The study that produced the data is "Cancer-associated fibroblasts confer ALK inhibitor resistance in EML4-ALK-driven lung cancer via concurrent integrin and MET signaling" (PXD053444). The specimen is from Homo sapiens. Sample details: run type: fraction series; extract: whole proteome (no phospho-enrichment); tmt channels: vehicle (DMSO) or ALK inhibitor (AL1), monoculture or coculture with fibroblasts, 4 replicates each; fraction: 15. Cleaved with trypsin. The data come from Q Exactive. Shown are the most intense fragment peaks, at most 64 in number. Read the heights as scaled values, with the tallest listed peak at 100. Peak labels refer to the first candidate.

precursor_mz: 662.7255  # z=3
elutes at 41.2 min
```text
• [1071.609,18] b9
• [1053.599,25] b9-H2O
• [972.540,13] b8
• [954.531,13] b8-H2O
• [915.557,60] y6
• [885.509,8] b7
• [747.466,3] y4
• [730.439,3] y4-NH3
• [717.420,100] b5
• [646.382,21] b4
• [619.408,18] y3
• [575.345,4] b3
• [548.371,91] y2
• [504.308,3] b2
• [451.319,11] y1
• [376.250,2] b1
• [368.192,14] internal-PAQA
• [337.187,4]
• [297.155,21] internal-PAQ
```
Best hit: [+304.2071]-AQAAAPASVPAQAPK[+304.2071]
Est. probability: 99%
Mods: a TMTpro tag on the N-terminus and a TMTpro tag on K15; Chemical formula: C76[13C]14H150N20[15N]4O25; Calculated mass: 1985.1555 Da; Source protein: Large ribosomal subunit protein eL29 (RPL29, P47914); Location: 135-149